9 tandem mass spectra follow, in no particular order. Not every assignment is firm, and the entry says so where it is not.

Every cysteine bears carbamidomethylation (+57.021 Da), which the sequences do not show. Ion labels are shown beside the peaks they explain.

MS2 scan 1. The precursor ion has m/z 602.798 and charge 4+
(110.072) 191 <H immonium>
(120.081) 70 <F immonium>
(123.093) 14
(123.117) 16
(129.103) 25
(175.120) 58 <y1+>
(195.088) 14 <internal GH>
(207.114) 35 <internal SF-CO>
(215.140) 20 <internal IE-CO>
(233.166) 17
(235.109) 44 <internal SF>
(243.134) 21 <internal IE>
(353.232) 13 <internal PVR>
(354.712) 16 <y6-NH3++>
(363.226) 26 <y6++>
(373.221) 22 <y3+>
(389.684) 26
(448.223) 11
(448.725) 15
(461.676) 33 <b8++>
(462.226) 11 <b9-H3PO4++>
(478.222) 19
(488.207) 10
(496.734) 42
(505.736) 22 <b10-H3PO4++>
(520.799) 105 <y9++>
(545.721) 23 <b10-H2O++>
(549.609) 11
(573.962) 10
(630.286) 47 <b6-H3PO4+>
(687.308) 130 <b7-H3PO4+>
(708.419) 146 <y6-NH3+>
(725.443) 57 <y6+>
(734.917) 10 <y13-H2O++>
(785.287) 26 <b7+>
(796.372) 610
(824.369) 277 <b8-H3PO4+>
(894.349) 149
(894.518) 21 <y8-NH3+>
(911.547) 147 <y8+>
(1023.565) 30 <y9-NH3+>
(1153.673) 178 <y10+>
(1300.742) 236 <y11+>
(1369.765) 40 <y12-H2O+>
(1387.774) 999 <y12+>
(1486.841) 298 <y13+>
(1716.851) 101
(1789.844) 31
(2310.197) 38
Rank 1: S(ph)STRSEGHVSFIESVPVRPTR [40%] or SSTRS(ph)EGHVSFIESVPVRPTR [25%] or SS(ph)TRSEGHVSFIESVPVRPTR [20%] or SST(ph)RSEGHVSFIESVPVRPTR [10%]

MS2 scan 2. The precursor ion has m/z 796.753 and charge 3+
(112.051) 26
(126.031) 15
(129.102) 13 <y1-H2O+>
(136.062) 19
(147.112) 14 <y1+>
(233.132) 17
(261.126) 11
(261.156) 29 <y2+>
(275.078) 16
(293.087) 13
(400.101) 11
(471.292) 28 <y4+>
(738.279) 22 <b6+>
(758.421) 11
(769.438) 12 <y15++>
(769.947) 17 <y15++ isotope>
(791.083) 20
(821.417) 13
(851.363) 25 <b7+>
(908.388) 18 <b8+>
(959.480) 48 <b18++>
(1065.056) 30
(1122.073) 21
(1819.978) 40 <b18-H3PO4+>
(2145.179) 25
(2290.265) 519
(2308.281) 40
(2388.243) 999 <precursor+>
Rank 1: RGS(ph)EEVIGPGGFATLRPIPLNK [90%]

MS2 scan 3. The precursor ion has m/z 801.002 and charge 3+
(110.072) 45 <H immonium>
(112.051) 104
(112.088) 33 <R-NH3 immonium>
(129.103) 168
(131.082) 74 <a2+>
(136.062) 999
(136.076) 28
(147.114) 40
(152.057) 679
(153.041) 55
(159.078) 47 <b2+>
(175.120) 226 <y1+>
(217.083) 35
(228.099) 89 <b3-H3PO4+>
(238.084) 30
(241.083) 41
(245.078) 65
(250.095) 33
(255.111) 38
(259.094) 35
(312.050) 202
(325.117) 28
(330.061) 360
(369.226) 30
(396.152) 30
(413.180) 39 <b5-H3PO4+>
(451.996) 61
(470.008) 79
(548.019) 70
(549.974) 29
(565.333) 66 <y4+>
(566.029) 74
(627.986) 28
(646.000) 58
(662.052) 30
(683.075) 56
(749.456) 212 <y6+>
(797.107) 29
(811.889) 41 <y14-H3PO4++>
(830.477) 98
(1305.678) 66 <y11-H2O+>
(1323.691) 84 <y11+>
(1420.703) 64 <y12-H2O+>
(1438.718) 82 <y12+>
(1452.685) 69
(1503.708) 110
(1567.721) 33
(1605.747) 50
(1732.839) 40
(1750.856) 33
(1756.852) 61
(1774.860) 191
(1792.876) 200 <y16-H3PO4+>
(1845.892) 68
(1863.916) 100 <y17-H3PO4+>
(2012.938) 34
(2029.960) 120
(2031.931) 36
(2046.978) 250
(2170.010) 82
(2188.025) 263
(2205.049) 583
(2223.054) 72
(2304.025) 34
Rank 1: SAS(ph)NAGLS(ph)DDESRSDIAPHRR [80%] or S(ph)ASNAGLS(ph)DDESRSDIAPHRR [5%]

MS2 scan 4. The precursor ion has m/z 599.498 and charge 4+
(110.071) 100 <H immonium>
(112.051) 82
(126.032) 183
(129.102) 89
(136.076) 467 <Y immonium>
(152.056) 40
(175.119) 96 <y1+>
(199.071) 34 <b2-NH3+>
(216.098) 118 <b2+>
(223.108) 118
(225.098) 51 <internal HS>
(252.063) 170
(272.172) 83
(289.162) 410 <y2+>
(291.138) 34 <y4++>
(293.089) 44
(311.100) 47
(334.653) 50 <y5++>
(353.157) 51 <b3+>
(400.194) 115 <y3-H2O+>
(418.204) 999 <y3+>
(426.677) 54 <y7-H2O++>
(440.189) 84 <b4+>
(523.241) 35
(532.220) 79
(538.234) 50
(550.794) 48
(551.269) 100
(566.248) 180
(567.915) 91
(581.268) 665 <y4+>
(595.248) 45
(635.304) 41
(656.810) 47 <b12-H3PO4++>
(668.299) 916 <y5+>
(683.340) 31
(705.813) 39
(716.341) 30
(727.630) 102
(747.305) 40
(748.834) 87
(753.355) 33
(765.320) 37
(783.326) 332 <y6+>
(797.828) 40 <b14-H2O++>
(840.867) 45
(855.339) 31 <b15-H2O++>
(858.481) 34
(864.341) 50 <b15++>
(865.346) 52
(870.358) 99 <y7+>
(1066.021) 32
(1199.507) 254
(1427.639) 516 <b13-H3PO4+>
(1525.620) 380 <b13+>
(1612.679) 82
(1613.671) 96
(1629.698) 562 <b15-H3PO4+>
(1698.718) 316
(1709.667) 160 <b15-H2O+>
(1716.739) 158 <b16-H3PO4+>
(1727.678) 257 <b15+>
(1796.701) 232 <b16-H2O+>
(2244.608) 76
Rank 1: TNHSPIHRENS(ph)GDSDSYENR [85%] or TNHS(ph)PIHRENSGDSDSYENR [15%]

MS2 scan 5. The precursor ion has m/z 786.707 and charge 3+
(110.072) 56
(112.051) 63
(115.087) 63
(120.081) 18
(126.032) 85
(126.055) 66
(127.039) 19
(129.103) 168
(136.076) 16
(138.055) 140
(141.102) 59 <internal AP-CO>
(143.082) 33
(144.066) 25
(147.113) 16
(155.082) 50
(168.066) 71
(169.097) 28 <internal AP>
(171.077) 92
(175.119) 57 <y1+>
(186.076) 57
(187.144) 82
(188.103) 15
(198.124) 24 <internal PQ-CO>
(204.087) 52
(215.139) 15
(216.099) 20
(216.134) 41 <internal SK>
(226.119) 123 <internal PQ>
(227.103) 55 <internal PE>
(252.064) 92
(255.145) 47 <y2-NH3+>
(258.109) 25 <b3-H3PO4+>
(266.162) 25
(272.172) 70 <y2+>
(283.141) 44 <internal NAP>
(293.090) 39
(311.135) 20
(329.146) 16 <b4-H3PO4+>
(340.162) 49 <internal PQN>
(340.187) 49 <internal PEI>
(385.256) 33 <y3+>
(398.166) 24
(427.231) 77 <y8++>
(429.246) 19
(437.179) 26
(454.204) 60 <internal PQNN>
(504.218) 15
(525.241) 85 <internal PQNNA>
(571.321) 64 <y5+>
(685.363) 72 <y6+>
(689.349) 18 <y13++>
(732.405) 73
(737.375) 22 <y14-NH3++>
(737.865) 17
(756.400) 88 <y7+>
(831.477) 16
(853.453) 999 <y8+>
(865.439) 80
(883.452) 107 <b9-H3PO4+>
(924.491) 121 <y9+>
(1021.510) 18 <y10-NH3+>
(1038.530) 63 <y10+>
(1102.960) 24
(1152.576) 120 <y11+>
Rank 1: S(ph)STASKPEIPQNNAPANGELPR [30%] or SSTAS(ph)KPEIPQNNAPANGELPR [30%] or SS(ph)TASKPEIPQNNAPANGELPR [20%] or SST(ph)ASKPEIPQNNAPANGELPR [15%]

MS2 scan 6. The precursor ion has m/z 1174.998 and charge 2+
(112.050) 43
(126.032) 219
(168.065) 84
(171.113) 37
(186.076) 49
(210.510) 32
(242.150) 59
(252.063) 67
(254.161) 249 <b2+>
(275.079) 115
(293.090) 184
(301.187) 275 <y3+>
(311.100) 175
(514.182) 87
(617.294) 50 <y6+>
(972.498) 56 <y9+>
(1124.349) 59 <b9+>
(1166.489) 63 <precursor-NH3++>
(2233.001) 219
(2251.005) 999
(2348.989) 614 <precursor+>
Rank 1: RPS(ph)DDEDDNPGVIEINSDPGK [90%]

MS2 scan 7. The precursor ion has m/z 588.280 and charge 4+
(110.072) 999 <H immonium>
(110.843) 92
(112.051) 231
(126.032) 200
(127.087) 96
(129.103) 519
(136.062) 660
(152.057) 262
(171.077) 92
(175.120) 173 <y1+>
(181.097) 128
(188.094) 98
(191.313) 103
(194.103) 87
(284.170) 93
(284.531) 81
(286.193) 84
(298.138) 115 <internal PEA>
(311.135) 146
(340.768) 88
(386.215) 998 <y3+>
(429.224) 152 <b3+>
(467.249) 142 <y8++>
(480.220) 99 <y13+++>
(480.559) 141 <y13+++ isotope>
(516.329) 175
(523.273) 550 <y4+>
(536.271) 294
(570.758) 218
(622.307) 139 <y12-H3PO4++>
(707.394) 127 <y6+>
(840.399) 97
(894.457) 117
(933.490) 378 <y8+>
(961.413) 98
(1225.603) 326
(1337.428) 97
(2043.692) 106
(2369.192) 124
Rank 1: KYHPTPTSPPGSS(ph)PEAIHPNR [60%] or KYHPTPTSPPGS(ph)SPEAIHPNR [10%] or KYHPTPTS(ph)PPGSSPEAIHPNR [10%]

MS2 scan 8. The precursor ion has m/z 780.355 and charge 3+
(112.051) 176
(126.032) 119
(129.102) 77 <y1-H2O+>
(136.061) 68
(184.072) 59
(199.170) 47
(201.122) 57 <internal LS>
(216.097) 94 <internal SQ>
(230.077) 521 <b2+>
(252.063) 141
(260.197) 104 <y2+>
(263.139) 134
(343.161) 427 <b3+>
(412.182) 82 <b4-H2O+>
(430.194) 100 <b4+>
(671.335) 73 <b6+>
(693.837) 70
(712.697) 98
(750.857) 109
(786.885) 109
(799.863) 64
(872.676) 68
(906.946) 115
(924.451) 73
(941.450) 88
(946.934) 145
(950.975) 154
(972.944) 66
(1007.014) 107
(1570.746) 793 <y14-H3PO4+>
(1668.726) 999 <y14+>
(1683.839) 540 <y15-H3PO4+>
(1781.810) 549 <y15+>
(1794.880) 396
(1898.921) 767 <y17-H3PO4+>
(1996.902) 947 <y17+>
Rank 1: NDLSQIANNS(ph)DDEERNALLK [90%]

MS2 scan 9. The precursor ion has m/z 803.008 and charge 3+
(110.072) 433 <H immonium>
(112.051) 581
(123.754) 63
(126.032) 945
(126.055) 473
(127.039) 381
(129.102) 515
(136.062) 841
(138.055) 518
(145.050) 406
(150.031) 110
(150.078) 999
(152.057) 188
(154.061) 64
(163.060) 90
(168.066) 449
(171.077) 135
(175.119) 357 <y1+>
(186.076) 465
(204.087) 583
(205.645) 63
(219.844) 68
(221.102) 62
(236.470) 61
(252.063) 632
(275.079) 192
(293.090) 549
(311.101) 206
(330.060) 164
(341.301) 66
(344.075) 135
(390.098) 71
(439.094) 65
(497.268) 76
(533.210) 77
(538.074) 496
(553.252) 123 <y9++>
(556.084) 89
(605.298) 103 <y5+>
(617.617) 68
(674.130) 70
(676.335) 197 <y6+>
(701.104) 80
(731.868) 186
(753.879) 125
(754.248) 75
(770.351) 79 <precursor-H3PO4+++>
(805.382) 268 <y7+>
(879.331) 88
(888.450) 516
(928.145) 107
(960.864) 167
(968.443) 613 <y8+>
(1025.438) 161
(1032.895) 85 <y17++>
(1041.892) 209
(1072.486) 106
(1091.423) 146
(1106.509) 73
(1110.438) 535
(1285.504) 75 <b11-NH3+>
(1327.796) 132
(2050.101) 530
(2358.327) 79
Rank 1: KLTGETNGEEY(ph)HYEATQSNR [80%] or KLTGET(ph)NGEEYHYEATQSNR [5%]

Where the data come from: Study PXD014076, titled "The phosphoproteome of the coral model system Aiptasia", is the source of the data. Organism of origin: Exaiptasia diaphana. Protease for the digest: trypsin. Fragment m/z values are singly charged equivalents where a charge could be assigned, and as recorded otherwise.